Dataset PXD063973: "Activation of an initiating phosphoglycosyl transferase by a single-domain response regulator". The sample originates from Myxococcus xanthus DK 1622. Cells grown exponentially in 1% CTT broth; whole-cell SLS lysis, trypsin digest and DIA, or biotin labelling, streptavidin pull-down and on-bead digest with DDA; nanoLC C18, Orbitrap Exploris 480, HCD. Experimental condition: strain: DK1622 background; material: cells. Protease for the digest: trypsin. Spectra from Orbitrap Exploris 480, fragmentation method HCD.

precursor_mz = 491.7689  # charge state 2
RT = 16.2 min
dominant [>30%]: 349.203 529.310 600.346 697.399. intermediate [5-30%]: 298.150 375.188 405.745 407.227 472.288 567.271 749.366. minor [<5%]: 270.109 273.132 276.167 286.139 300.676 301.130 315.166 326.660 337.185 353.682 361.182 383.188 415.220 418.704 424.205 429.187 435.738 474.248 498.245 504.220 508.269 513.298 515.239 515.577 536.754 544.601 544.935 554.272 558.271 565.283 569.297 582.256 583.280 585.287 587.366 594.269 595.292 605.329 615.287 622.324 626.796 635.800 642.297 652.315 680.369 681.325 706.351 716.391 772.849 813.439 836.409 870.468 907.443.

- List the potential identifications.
  GDLPAGPVTR [99%]

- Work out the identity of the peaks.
  y2 276.167, y4 472.288, y5 529.310, y6 600.346, y6^2 300.676, y7 697.399, y7^2 349.203, y8^2 405.745, b3 286.139, b4 383.188, y7-NH3 680.369
Likely interfering peptide: AFSVQYHPEASPGPHDAR, charge 4, m/z 492.24; its peaks: y3 361.182, y4 498.245, y5 595.292, y6 652.315, y7 749.366, y9 907.443